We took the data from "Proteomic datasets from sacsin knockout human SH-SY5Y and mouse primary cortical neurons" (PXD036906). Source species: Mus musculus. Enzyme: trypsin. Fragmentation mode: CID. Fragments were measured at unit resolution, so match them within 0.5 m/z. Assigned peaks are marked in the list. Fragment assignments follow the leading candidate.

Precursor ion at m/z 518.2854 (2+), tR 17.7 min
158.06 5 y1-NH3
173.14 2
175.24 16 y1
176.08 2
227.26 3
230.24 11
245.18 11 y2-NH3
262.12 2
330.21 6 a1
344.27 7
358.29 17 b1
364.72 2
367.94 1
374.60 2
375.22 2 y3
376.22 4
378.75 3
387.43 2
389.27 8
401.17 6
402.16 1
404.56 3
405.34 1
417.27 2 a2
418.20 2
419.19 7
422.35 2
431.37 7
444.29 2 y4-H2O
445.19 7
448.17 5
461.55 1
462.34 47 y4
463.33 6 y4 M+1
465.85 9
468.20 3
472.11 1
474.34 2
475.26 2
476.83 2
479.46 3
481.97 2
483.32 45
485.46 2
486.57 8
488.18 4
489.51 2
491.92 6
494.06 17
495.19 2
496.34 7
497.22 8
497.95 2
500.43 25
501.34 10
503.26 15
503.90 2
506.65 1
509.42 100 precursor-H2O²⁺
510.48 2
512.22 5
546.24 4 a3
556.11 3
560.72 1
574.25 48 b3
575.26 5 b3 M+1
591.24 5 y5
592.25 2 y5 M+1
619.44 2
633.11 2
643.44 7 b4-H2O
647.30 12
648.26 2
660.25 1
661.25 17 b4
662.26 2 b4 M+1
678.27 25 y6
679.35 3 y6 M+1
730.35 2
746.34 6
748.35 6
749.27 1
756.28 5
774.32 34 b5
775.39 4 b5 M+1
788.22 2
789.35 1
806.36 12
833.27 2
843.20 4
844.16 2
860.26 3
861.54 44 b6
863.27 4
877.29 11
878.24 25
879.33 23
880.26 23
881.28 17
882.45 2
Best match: [TMT6plex]-QSESLSR
Assignment confidence: 99%
Close rivals: none
Calculated mass: 1034.5559 Da; Precursor error: +0.3 ppm; Explained intensity: 48%; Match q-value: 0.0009; Stretches of unproven order: none